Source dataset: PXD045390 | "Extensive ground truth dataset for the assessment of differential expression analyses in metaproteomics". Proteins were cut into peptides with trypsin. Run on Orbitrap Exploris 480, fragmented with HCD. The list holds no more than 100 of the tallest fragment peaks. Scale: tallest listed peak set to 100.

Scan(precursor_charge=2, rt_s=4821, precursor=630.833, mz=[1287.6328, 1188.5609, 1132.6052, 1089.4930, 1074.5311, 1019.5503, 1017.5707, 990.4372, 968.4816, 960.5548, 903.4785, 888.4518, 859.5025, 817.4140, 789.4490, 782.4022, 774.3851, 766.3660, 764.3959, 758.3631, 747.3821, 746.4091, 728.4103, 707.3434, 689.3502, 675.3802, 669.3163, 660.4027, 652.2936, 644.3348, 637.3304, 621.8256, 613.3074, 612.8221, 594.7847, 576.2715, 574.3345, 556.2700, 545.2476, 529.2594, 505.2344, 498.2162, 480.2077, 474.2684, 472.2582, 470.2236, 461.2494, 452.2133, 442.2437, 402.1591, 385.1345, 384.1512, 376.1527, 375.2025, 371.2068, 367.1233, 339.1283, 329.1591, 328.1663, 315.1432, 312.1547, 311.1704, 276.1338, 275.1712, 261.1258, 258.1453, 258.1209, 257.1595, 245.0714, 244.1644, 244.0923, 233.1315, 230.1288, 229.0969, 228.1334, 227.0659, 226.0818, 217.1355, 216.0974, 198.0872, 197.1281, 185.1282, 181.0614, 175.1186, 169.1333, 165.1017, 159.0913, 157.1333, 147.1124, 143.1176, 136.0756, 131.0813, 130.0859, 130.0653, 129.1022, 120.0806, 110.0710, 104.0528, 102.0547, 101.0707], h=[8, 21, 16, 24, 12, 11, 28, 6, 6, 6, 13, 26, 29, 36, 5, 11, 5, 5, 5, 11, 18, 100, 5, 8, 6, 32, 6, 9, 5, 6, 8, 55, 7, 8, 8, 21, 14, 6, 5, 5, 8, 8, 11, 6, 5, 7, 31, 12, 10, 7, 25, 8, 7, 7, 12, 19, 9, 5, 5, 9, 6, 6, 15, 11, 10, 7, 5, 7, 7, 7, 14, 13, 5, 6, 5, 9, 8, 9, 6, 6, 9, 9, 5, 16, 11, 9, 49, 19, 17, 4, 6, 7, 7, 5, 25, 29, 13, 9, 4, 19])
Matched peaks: [(147.1124, "y1+"), (275.1712, "y2+"), (461.2494, "y3+"), (574.3345, "y4+"), (675.3802, "y5+"), (859.5025, "y7+"), (960.5548, "y8+"), (1017.5707, "y9+"), (1132.6052, "y10+"), (244.0923, "b2+"), (402.1591, "b4+"), (129.1022, "y1-H2O+"), (130.0859, "y1-NH3+"), (257.1595, "y2-H2O+"), (258.1453, "y2-NH3+"), (728.4103, "y6-H2O+"), (226.0818, "b2-H2O+"), (227.0659, "b2-NH3+"), (384.1512, "b4-H2O+"), (385.1345, "b4-NH3+"), (498.2162, "b5-NH3+"), (669.3163, "b7-H2O+"), (782.4022, "b8-H2O+"), (968.4816, "b9-H2O+"), (101.0707, "a1+"), (216.0974, "a2+"), (621.8256, "prec-H2O++"), (315.1432, "int(WQ)"), (472.2582, "int(ATIW)"), (159.0913, "imm W")]
First choice: QDGTIATIWQK - 99%
Modifications: none | Matched intensity: 38% | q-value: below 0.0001 | Observed mass: 1259.651 Da | Stretches of unproven order: I5-A6
Likely interfering peptide: AIWAAGIASAGDR (2+), giving y1+ 175.1186, b2+ 185.1282, b3+ 371.2068, b4+ 442.2437, y5+ 505.2344, y6+ 576.2715, y9+ 817.4140, y10+ 888.4518, y11+ 1074.5311